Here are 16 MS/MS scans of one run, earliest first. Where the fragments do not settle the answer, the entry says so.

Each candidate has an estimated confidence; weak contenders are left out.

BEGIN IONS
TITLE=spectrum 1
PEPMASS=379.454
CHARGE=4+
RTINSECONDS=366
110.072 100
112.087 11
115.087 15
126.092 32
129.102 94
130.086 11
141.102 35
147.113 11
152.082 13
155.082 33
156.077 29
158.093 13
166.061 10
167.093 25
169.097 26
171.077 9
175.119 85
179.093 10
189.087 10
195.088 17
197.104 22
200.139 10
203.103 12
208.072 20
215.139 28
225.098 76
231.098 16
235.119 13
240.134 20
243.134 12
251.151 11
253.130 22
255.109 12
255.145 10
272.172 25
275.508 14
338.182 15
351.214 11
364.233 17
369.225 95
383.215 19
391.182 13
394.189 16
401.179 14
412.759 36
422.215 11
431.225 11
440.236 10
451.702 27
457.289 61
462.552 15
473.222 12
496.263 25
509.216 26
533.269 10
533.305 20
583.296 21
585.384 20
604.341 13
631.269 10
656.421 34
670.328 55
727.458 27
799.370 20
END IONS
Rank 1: TENSTSAPAAKPK(cam)R, 0.70; else something else, 0.30
Observed mass: 1513.787 Da
Interpreted peaks: y1 = 175.12; y3 = 457.29; y7^2 = 412.76; y5 = 656.42; y6 = 727.46; y4 = 585.38; int APA = 240.13; y6^2 = 364.23; b2 = 231.10; y7^3 = 275.51; y1-NH3 = 158.09; a2 = 203.10; R-NH3 immonium = 112.09

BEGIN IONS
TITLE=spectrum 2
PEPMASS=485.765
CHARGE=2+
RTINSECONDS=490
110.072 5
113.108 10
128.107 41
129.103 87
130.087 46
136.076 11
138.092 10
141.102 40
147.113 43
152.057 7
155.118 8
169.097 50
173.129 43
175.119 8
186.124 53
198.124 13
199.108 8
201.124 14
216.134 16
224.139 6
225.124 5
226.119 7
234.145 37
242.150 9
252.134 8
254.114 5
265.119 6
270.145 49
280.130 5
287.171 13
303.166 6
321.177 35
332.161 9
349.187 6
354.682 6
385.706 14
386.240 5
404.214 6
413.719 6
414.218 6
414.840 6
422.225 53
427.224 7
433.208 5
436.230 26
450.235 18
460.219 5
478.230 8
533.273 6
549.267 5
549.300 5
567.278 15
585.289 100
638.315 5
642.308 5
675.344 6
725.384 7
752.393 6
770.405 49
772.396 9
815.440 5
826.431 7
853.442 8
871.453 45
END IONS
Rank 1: VASKYTSSK, 0.40; else AVSKYTSSK, 0.35; else something else, 0.25
These differ by one swap of neighbours.
Observed mass: 969.515 Da
Interpreted peaks under the best match: y5 = 585.29; y1-H2O = 129.10; y4 = 422.23; y1-NH3 = 130.09; y8 = 871.45; y1 = 147.11; y2 = 234.15; y3 = 321.18; y8^2 = 436.23; int ASKY = 450.24; y2-H2O = 216.13; y5-H2O = 567.28; int ASK = 287.17; Y immonium = 136.08; y8-H2O = 853.44; y8-H2O^2 = 427.22; y3-H2O = 303.17; y4-H2O = 404.21; b4 = 386.24; b5 = 549.30

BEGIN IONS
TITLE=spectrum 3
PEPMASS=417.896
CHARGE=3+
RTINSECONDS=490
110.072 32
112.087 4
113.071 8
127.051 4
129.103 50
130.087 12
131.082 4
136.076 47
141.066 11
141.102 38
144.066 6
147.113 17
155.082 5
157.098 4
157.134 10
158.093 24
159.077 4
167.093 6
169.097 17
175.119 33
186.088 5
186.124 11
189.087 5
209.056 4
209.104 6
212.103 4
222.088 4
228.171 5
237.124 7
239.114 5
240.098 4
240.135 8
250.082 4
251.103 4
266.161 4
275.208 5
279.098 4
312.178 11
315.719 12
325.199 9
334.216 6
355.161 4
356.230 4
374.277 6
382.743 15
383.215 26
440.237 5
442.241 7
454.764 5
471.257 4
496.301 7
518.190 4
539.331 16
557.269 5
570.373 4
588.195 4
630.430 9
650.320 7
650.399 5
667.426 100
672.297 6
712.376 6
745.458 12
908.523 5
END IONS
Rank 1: NAGTYDAK(cam)VKK, 0.75; else something else, 0.25
Observed mass: 1250.666 Da
Interpreted peaks: y1-H2O = 129.10; Y immonium = 136.08; a2 = 158.09; y1 = 147.11; y5^2 = 315.72; y6 = 745.46; y1-NH3 = 130.09; y5 = 630.43; y3 = 374.28; b2 = 186.09; y2 = 275.21; y7^2 = 454.76; y7 = 908.52; int DAK(cam)V = 471.26; int AK(cam)V = 356.23

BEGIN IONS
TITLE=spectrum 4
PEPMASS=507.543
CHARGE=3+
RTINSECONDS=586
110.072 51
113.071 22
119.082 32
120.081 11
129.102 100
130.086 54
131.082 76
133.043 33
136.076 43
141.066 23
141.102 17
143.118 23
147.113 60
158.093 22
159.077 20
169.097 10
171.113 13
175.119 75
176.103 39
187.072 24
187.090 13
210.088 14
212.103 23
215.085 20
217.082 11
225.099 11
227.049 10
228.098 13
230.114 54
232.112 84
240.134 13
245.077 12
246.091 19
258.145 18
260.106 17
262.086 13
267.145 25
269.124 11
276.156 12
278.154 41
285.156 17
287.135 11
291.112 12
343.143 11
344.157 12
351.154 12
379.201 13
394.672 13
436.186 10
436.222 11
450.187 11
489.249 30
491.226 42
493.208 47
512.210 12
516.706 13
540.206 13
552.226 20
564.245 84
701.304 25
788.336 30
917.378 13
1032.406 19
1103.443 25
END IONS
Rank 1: (cam)-TC(cam)VADESHAGC(cam)EK, 0.70; else something else, 0.30
Observed mass: 1519.607 Da
Interpreted peaks: y1-H2O = 129.10; y5 = 564.25; a1 = 131.08; y1 = 147.11; y1-NH3 = 130.09; H immonium = 110.07; y4 = 493.21; C(cam) immonium = 133.04; y7 = 788.34; y10 = 1103.44; y6 = 701.30; y10^2 = 552.23; b1 = 159.08; y9 = 1032.41; y2-H2O = 258.15; y8 = 917.38; y9^2 = 516.71; y7^2 = 394.67; y2 = 276.16; a2 = 291.11; y6^2 = 351.15; y8-H2O^2 = 450.19; y3 = 436.19

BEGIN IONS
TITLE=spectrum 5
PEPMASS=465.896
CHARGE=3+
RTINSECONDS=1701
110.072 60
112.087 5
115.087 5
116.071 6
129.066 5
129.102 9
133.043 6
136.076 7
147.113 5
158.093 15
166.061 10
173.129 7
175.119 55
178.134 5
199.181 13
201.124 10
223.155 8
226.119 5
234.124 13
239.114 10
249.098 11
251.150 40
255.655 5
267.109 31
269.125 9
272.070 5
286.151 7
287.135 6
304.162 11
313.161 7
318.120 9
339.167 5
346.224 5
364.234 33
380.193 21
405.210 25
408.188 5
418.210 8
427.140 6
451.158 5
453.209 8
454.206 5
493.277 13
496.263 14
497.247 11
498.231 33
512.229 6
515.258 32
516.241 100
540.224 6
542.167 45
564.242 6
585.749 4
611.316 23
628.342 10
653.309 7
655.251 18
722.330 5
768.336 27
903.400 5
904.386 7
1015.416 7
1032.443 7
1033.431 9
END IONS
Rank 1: ILHEC(cam)DLQT(-h2o)ER, 0.35; else IHLEC(cam)DLQT(-h2o)ER, 0.10; else something else, 0.55
These differ by one swap of neighbours.
Observed mass: 1394.666 Da
Interpreted peaks under the best match: H immonium = 110.07; y1 = 175.12; int HEC(cam)D = 542.17; int LH = 251.15; b3 = 364.23; y4-NH3 = 498.23; y4 = 515.26; int HE = 267.11; b6 = 768.34; y5-NH3 = 611.32; int LHE = 380.19; y1-NH3 = 158.09; a2 = 199.18; b4 = 493.28; int HE-H2O = 249.10; y2 = 304.16; y4-H2O = 497.25; int HE-CO = 239.11; y5 = 628.34; int LH-CO = 223.16; y8 = 1032.44; y2-H2O = 286.15; b5 = 653.31; y8-NH3 = 1015.42; int LHEC(cam) = 540.22; C(cam) immonium = 133.04; int HEC(cam) = 427.14; y2-NH3 = 287.14; b3-H2O = 346.22; R-NH3 immonium = 112.09; y7 = 903.40

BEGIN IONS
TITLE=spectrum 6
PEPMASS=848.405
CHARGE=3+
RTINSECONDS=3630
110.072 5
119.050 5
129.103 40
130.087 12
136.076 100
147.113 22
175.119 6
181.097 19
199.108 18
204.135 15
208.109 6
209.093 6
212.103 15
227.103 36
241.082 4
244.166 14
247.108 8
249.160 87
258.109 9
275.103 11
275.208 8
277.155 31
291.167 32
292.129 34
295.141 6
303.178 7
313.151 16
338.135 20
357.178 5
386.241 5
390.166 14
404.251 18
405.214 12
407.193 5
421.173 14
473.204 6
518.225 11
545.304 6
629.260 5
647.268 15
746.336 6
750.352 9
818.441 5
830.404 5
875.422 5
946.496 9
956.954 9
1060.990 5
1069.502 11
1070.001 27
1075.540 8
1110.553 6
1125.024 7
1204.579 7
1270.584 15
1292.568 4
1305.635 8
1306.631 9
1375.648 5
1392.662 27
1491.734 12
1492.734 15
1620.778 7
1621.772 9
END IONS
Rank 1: LYQPEYQEVSTEEQREEISGK via the M+1 peak, 0.75; else LYQPEYQ(deam)EVSTEEQREEISGK, 0.15
Either deamidation, or the instrument picked a heavier isotope.
Species: Mus musculus | Observed mass: 2542.193 Da (M+1 peak)
Interpreted peaks under the best match: Y immonium = 136.08; a2 = 249.16; y1-H2O = 129.10; int PE = 227.10; int YQ = 292.13; y3 = 291.17; b2 = 277.16; y12 = 1392.66; y18^2+i = 1070.00; y1 = 147.11; int PE-CO = 199.11; y4 = 404.25; y2 = 204.14; y13+i = 1492.73; int PEYQE = 647.27; int EYQ = 421.17; int PEY = 390.17; y1-NH3 = 130.09; b3 = 405.21; y13 = 1491.73; int YQPE = 518.23; y18^2 = 1069.50; y14+i = 1621.77; int QE = 258.11; y11+i = 1306.63; y8 = 946.50; y9 = 1075.54; y11 = 1305.64; y14 = 1620.78; y10 = 1204.58; y19-NH3^2 = 1125.02; int PE-H2O = 209.09; int PEYQEV = 746.34; y12-NH3 = 1375.65; y4-H2O = 386.24; y7 = 818.44; int QEV = 357.18

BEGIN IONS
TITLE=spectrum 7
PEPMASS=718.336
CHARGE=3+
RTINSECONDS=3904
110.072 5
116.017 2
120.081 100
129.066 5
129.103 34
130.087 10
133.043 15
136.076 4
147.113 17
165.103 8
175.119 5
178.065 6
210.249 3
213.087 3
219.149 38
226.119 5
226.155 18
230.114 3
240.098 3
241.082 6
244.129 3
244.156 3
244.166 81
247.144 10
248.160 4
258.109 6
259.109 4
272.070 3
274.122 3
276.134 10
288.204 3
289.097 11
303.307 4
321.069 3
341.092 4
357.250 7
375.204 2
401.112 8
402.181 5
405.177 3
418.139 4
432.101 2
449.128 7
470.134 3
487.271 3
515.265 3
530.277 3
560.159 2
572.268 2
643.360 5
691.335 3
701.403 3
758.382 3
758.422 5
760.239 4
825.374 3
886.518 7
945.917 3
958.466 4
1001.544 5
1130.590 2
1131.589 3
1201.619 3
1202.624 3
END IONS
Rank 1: VFQEC(cam)C(cam)QAEDKGAC(cam)LLPK, 0.99
Explained intensity: 78% | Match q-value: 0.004 | Species: Bos taurus | Observed mass: 2151.986 Da | Order not shown by the fragments: V1-F2, C5-Q7, A13-L15
Interpreted peaks: F immonium = 120.08; y2 = 244.17; a2 = 219.15; y1-H2O = 129.10; y2-H2O = 226.16; y1 = 147.11; C(cam) immonium = 133.04; int C(cam)Q = 289.10; int FQ = 276.13; b2 = 247.14; y1-NH3 = 130.09; int C(cam)C(cam)Q = 449.13; y3 = 357.25; y8 = 886.52; int QE = 258.11; y7 = 758.42; int GA = 129.07; int GAC(cam)L = 402.18; y9 = 1001.54; int QEC(cam) = 418.14; y11+i = 1202.62; int QE-H2O = 240.10; y11 = 1201.62; y6 = 701.40; int C(cam)C(cam) = 321.07; y10+i = 1131.59; int QE-CO = 230.11; int DK = 244.13; y14^2 = 825.37; int C(cam)L = 274.12; int FQE = 405.18; y10 = 1130.59; b3 = 375.20

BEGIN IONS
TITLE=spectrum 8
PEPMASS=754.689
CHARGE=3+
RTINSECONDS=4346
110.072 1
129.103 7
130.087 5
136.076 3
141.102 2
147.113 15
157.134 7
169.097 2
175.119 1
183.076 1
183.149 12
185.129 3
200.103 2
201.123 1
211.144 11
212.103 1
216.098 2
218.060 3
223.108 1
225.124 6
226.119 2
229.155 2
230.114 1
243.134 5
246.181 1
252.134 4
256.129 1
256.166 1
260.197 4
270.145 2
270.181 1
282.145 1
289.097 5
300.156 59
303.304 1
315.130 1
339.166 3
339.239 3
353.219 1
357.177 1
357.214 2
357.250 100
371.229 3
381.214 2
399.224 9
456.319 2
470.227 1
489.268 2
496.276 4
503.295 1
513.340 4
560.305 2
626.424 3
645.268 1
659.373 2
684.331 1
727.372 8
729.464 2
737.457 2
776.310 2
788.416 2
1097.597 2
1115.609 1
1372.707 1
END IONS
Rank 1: C(cam)GAPSATMPATAETQEVADQVK, 0.90
Explained intensity: 15% | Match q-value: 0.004 | Species: Mus musculus | Observed mass: 2261.045 Da | Order not shown by the fragments: C1-G2, P4-T7, P9-Q15, D19-Q20
Interpreted peaks: y1 = 147.11; y1-H2O = 129.10; y1-NH3 = 130.09; b3 = 289.10; b2 = 218.06; y5 = 560.31; y7 = 788.42; b8 = 776.31; y6 = 659.37; y3-NH3 = 357.21; y4 = 489.27; y2-NH3 = 229.16; y2 = 246.18; b7 = 645.27

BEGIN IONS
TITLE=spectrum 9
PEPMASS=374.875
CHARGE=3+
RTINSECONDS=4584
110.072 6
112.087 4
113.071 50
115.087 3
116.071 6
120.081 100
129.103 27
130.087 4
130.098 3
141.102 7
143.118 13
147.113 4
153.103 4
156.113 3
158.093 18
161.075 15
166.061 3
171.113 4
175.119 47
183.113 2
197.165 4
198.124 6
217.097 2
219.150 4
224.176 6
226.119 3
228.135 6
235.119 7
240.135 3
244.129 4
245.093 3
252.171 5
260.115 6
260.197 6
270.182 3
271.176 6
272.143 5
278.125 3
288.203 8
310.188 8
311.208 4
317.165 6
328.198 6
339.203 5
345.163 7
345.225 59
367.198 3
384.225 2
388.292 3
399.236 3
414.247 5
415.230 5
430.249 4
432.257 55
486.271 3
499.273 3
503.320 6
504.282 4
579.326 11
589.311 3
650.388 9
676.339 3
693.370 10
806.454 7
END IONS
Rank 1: (cam)-MKLNFSGLR, 0.45; else MK(cam)LNFSGLR, 0.30; else something else, 0.25
Localization is not certain.
Observed mass: 1121.603 Da
Interpreted peaks under the best match: F immonium = 120.08; y3 = 345.23; y4 = 432.26; y1 = 175.12; y1-NH3 = 158.09; a1 = 161.08; int GL-CO = 143.12; y5 = 579.33; y6 = 693.37; y2 = 288.20; y7 = 806.45; y3-NH3 = 328.20; y2-NH3 = 271.18; int LN = 228.14; b2 = 317.17; y4-H2O = 414.25; y4-NH3 = 415.23; int GL = 171.11; b3 = 430.25; R-NH3 immonium = 112.09; y6-NH3 = 676.34

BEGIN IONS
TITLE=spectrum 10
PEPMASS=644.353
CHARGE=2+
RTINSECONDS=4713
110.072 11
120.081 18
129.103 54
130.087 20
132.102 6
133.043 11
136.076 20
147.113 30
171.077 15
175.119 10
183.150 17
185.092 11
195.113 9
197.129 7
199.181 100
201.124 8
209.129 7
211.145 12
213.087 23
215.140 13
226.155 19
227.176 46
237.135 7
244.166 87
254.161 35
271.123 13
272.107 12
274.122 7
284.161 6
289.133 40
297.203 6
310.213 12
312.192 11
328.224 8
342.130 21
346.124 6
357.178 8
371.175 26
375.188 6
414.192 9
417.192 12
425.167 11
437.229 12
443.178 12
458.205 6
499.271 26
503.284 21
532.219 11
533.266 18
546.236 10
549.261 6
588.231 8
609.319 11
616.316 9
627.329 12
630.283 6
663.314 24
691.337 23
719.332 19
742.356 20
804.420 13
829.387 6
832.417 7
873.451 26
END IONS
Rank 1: ILTSPLC(cam)KQDL, 0.99
Explained intensity: 35% | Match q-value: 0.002 | Species: Mus musculus | Observed mass: 1286.691 Da | Order not shown by the fragments: P5-L6, Q9-D10
Interpreted peaks: a2 = 199.18; b2 = 227.18; int PLC(cam) = 371.18; int PLC(cam)K = 499.27; y7 = 873.45; y5 = 663.31; y4 = 503.28; int PLC(cam)KQD = 742.36; b3-H2O = 310.21; int PLC(cam)KQ = 627.33; y7^2 = 437.23; int C(cam)KQ = 417.19; int C(cam)KQD = 532.22; C(cam) immonium = 133.04; b3 = 328.22; y3-H2O = 357.18; y1 = 132.10; y3 = 375.19; int SPLC(cam) = 458.21

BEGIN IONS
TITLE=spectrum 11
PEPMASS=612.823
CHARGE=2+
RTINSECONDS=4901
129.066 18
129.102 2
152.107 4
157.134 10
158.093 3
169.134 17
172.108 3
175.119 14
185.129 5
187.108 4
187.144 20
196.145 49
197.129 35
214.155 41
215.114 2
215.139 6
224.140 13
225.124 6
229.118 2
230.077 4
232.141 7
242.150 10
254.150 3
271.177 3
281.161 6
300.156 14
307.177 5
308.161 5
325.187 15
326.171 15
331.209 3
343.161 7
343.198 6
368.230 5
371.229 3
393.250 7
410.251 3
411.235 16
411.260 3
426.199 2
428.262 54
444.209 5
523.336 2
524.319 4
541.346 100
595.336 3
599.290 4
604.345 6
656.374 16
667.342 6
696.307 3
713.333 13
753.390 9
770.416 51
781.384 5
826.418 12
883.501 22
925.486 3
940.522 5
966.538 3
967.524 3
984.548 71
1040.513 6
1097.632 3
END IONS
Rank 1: ALDVINSAHER, 0.90
Explained intensity: 11% | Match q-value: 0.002 | Species: Mus musculus | Observed mass: 1223.631 Da | Order not shown by the fragments: A1-L2, S7-E10
Interpreted peaks: y1 = 175.12; b3 = 300.16; y6 = 713.33; y7 = 826.42; a2 = 157.13; y9 = 1040.51; b2 = 185.13; y5 = 599.29; y8 = 925.49; y1-NH3 = 158.09; y6-NH3 = 696.31

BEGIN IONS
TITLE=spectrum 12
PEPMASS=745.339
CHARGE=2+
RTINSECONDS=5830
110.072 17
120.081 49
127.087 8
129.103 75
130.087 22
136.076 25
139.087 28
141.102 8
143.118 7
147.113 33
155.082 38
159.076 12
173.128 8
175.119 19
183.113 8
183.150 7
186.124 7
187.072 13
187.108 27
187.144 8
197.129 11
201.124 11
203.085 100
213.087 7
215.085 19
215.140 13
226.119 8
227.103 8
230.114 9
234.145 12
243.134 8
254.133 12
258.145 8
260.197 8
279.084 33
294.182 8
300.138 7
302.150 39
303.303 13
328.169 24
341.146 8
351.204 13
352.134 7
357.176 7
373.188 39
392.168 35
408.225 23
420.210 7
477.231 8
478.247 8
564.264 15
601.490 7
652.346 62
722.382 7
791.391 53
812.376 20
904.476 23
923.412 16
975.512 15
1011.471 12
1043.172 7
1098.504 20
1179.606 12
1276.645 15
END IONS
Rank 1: M(ox)MLSAQC(cam)PFGGFK, 0.70; else MM(ox)LSAQC(cam)PFGGFK, 0.25
Localization is not certain.
Species: Mus musculus | Observed mass: 1488.663 Da
Interpreted peaks under the best match: y1-H2O = 129.10; y6 = 652.35; F immonium = 120.08; int PFG = 302.15; b3 = 392.17; y1 = 147.11; b2 = 279.08; b3-CH4SO = 328.17; y4 = 408.23; y1-NH3 = 130.09; y10 = 1098.50; y7 = 812.38; b2-CH4SO = 215.09; y8-NH3 = 923.41; y3 = 351.20; y9 = 1011.47; y2 = 294.18

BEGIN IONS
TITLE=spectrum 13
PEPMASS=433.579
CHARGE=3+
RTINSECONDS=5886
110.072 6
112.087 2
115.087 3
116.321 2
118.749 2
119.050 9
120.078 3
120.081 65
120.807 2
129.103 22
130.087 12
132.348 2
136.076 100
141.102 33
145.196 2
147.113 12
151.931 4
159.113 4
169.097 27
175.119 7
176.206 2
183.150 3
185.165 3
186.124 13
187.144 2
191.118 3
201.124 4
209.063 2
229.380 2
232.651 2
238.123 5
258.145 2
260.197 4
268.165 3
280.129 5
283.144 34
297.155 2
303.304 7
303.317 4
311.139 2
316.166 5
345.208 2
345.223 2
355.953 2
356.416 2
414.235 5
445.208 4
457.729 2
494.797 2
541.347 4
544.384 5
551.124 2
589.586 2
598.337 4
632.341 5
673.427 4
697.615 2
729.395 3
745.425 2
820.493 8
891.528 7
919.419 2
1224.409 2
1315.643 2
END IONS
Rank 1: YFPAFEK(cam)VLK, 0.75; else something else, 0.25
Observed mass: 1297.715 Da
Interpreted peaks: Y immonium = 136.08; F immonium = 120.08; a2 = 283.14; int PA-CO = 141.10; int PA = 169.10; y1-H2O = 129.10; y1 = 147.11; y1-NH3 = 130.09; y6 = 820.49; y7 = 891.53; int EK(cam)V = 414.24; y4 = 544.38; int FPA = 316.17; y2 = 260.20; int PAFE = 445.21; y5 = 673.43; int PAFEK(cam)V = 729.40; y8^2 = 494.80; b2 = 311.14

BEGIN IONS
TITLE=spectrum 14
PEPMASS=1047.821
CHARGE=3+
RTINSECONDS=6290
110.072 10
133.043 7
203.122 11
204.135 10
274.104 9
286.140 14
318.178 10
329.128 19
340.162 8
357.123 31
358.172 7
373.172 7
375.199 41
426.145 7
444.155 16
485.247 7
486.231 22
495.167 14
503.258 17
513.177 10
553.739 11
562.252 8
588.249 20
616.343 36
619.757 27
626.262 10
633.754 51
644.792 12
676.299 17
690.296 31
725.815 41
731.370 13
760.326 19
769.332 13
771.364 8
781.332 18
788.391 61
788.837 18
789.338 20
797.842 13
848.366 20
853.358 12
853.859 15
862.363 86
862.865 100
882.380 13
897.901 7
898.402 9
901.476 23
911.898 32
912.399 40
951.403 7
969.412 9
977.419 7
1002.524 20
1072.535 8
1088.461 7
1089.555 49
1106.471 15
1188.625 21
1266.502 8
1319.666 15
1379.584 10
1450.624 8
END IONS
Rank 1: C(cam)N(-nh3)VSSLHTSHC(cam)LASGEVMVSTLGDLQGNGK, 0.75; else something else, 0.25
Observed mass: 3140.441 Da
Interpreted peaks: b16^2+i = 862.87; b16^2 = 862.36; y8 = 788.39; b11^2 = 633.75; y11 = 1089.56; b13^2 = 725.82; y4 = 375.20; b17^2+i = 912.40; y6 = 616.34; b17^2 = 911.90; b3 = 357.12; b12^2 = 690.30; y9 = 901.48; y5-NH3 = 486.23; y12 = 1188.63; y10 = 1002.52; b15-H2O^2+i = 789.34; a3 = 329.13; b14-H2O^2 = 760.33; b15-H2O^2 = 788.84; b7 = 781.33; y5 = 503.26; b4 = 444.16; y13 = 1319.67; b16-H2O^2+i = 853.86; b10 = 1106.47; int GEV = 286.14; y7 = 731.37; b14^2 = 769.33; b15^2 = 797.84; b8 = 882.38; b16-H2O^2 = 853.36; b10^2 = 553.74; y2 = 204.14; b5-H2O = 513.18; b12 = 1379.58; y3 = 318.18; H immonium = 110.07; b6-H2O = 626.26; b9 = 969.41; int SGE = 274.10; b11 = 1266.50; y11-NH3 = 1072.54; b13 = 1450.62; y8-NH3 = 771.36; b4-H2O = 426.15; b10-H2O = 1088.46; y4-NH3 = 358.17; b9-H2O = 951.40; int SGEV = 373.17; a1 = 133.04; b18^2 = 977.42

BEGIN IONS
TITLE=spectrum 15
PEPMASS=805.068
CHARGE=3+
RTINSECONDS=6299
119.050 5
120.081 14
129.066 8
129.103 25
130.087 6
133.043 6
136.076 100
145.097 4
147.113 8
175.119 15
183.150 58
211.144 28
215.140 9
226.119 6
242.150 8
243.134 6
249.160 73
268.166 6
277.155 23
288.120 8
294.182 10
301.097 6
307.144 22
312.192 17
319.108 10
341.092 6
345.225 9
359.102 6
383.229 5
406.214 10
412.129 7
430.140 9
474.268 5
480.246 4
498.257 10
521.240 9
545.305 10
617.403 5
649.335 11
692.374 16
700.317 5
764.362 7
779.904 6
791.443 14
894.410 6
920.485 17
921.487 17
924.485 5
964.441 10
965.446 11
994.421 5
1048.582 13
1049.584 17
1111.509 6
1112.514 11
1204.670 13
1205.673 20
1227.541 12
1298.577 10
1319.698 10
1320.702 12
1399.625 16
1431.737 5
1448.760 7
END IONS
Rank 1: YLEC(cam)SALQQDGVKEVFAEAVR via the M+1 peak, 0.40; else YLEC(cam)SALQQ(deam)DGVKEVFAEAVR, 0.40; else YLEC(cam)SALQ(deam)QDGVKEVFAEAVR, 0.10
Species: Mus musculus | Observed mass: 2412.182 Da (M+1 peak)
Interpreted peaks under the best match: Y immonium = 136.08; a2 = 249.16; b2 = 277.16; y11+i = 1205.67; y9+i = 1049.58; y8+i = 921.49; y8 = 920.49; y6 = 692.37; y1 = 175.12; F immonium = 120.08; y7 = 791.44; y11 = 1204.67; y9 = 1048.58; y12+i = 1320.70; b8 = 965.45; int C(cam)SA = 319.11; y5 = 545.31; y12 = 1319.70; y3 = 345.23; int LE-CO = 215.14; int LQ = 242.15; C(cam) immonium = 133.04; int LE = 243.13; int C(cam)SA-H2O = 301.10; y14-NH3^2 = 779.90; y4 = 474.27

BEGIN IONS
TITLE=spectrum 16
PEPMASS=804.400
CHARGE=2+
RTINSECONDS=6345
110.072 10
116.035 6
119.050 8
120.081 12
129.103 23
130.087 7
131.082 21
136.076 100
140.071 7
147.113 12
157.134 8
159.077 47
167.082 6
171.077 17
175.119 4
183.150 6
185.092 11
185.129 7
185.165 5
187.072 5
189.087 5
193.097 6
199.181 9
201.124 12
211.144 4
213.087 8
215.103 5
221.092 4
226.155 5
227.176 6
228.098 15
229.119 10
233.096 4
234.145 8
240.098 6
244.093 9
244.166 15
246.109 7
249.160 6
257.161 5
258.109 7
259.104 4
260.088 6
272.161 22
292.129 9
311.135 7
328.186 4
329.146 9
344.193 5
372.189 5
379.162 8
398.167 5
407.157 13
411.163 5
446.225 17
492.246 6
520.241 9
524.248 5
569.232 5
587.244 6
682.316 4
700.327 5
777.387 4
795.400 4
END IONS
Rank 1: SAST(-h2o)SGGGILVDAGYLAS, 0.20; else S(-h2o)ASTSGGGILVDAGYLAS, 0.15; else something else, 0.65
Localization is not certain.
Observed mass: 1606.785 Da
Interpreted peaks under the best match: Y immonium = 136.08; b2 = 159.08; y3-H2O = 272.16; a2 = 131.08; int ST(-h2o) = 171.08; b3-H2O = 228.10; int DAGY = 407.16; int DAG = 244.09; int IL-CO = 199.18; int AGY = 292.13; b4 = 329.15; int LA-CO = 157.13; b3 = 246.11; int ST(-h2o)S = 258.11; int LA = 185.13; b4-H2O = 311.14; y5-H2O = 492.25; int IL = 227.18; int ST(-h2o)S-H2O = 240.10; b8 = 587.24; int GY-CO = 193.10; int DA = 187.07; b9 = 700.33; b5-H2O = 398.17; b8-H2O = 569.23; int VD = 215.10; int LVD = 328.19; int SGGG = 259.10; int GY = 221.09; b9-H2O = 682.32

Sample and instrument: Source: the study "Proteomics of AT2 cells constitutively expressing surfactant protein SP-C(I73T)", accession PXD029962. The sample derives from Mus musculus. Proteomic comparison of isolated lung alveolar type 2 cells from postnatal day 21 mice. Mice carry the surfactant protein C I73T knock-in mutation, with or without AT2-specific Emc3 deletion, and are compared with controls. The aim is to see how Emc3 loss changes the proteome altered by the mutation. Proteins were subjected to digestion with trypsin. Spectra were recorded on Q Exactive HF using HCD fragmentation.